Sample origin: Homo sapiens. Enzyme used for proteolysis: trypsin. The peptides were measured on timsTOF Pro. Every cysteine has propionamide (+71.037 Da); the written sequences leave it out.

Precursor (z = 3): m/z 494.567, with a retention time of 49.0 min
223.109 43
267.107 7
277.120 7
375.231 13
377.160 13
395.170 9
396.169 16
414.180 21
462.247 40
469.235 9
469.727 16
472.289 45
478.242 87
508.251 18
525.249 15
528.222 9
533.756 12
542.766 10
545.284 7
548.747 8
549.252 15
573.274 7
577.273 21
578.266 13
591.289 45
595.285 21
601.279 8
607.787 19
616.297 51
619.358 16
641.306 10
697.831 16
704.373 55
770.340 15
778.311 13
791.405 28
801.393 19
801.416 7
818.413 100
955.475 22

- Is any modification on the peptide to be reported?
  No reportable modification.

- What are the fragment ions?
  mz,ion
462.247,y3 +TWR
591.289,y4 +E
704.373,y5 +L
818.413,y6 +N
955.475,y7 +H
478.242,y7^2+
542.766,y8^2+ +E
616.297,y9^2+ +F
697.831,y10^2+ +Y
778.311,b6
573.274,y4-H2O
801.393,y6-NH3
469.235,y7-H2O^2+
469.727,y7-NH3^2+
533.756,y8-H2O^2+
607.787,y9-NH3^2+
223.109,a2
267.107,int(EH)
277.120,int(FE)
396.169,int(FEH-H2O)
414.180,int(FEH)
528.222,int(FEHN)

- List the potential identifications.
  SYFEHNLETWR (0.99)

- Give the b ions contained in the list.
  b6.

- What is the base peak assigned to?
  m/z 818.413 is assigned as y6, that is, the last 6 residues (NLETWR), charge 1+.